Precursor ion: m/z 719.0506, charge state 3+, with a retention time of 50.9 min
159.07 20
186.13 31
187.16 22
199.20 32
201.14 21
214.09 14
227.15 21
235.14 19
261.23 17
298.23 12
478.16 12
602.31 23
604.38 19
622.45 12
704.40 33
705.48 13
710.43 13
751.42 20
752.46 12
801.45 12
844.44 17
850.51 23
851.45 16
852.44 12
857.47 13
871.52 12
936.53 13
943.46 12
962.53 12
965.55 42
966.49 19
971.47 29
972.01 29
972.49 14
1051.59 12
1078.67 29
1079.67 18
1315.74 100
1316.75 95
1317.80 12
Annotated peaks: 622.45: y5, 751.42: y6, 850.51: y7, 965.55: y8, 1078.67: y9, 227.15: b2, 298.23: b3, 704.40: b6, 801.45: b7, 604.38: y5-H2O, 199.20: a2, 936.53: a8, 705.48: b6 iso1, 752.46: y6 iso1, 851.45: y7 iso1, 966.49: y8 iso1, 1079.67: y9 iso1
Top hit: LIAEYNPYLLDVEFNTLK
Posterior probability: 99%
Chemical formula: C102H155N21O30 | Theoretical neutral mass: 2154.1249 Da | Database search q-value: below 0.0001 | From protein: 3-dehydroquinate dehydratase (aroD, A9A234) | Organism: Nitrosopumilus maritimus | Measured neutral mass: 2154.130 Da | Stretches of unproven order: E4-N6, Y8-L9, F14-K18

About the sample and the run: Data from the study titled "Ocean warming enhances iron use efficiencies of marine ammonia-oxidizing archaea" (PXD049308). Species: Nitrosopumilus maritimus SCM1. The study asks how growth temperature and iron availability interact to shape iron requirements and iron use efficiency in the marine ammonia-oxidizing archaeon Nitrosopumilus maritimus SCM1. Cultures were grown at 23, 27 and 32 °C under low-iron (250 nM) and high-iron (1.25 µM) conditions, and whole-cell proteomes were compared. Experimental condition: strain: SCM1; material: whole cells; medium: trace metal clean medium with 1 mM ammonia. Protease used: trypsin. Mass spectrometer: Orbitrap Fusion. Expect fragment mass errors of up to 0.5 m/z.